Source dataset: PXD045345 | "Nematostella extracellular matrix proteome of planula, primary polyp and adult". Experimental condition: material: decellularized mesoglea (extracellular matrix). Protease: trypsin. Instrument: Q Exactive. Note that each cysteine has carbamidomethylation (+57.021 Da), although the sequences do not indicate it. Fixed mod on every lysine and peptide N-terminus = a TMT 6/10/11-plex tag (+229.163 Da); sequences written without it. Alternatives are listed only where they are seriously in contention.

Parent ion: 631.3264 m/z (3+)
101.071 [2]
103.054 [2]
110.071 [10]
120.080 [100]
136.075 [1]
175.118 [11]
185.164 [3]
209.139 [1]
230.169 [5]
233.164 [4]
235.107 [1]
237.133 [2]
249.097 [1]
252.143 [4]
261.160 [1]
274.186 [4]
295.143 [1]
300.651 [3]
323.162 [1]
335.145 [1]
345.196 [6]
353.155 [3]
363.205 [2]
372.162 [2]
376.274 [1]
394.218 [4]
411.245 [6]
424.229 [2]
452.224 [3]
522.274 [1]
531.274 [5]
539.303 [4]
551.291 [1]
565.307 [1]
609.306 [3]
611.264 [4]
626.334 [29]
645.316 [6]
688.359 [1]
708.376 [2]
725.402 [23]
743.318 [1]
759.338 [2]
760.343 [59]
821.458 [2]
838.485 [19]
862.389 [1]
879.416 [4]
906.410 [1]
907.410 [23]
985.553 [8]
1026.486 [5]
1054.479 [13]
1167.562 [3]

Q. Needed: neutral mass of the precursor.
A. 1890.957 Da, where the mass equals 3 times (m/z − 1.00728).

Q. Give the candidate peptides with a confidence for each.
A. DWNDFFLVSQHVR
How sure: 0.99

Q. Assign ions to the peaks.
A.
mz,ion
175.118,y1
274.186,y2
411.245,y3
539.303,y4
626.334,y5
725.402,y6
363.205,y6 2+
838.485,y7
985.553,y8
345.196,b1
531.274,b2
645.316,b3
760.343,b4
907.410,b5
1054.479,b6
1167.562,b7
394.218,y3-NH3
522.274,y4-NH3
609.306,y5-NH3
708.376,y6-NH3
821.458,y7-NH3
743.318,b4-NH3
879.416,a5
1026.486,a6
209.139,HV-CO internal
233.164,FL-CO internal
237.133,HV internal
261.160,FL internal
295.143,FF internal
335.145,SQH-H2O internal
353.155,SQH internal
452.224,VSQH internal
101.071,imm(Q)
110.071,imm(H)
120.080,imm(F)
230.169,whole tag

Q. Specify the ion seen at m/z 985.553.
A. The ion observed at m/z 985.553 is y8. It represents the last 8 residues (FLVSQHVR), charge 1+.

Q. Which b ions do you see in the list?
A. b1, b2, b3, b4, b5, b6 and b7.

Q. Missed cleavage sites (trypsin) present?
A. None were missed.